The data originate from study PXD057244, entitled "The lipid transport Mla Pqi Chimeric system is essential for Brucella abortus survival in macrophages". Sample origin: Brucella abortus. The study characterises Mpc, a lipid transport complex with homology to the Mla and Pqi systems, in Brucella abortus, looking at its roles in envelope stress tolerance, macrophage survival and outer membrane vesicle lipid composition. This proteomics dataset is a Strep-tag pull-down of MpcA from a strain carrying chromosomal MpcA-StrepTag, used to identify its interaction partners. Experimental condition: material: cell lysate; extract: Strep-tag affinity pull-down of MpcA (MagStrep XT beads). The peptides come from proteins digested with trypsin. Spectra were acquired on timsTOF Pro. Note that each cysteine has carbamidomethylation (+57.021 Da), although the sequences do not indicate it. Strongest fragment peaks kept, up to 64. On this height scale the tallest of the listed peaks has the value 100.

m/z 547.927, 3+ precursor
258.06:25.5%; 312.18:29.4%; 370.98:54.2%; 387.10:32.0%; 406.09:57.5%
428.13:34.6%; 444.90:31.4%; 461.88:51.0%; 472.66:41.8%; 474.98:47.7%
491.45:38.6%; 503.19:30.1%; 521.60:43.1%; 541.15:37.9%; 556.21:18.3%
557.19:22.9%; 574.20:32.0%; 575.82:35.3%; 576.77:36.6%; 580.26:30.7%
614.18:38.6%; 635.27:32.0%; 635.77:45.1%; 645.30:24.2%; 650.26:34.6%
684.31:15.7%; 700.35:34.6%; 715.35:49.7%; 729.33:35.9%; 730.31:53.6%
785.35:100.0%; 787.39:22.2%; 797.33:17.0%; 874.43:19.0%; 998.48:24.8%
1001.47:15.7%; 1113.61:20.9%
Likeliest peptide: AIGLECNVTDEQHR (90%)
Modifications: only the fixed ones | Molecular formula: C66H108N22O25S | Cleavages seen: 5 of 13
Labelled peaks:
ion	m/z
y6+	785.35
y10-NH3++	635.77
y12++	729.33
y10-H2O++	635.27
y2+	312.18
y8+	998.48
y5+	684.31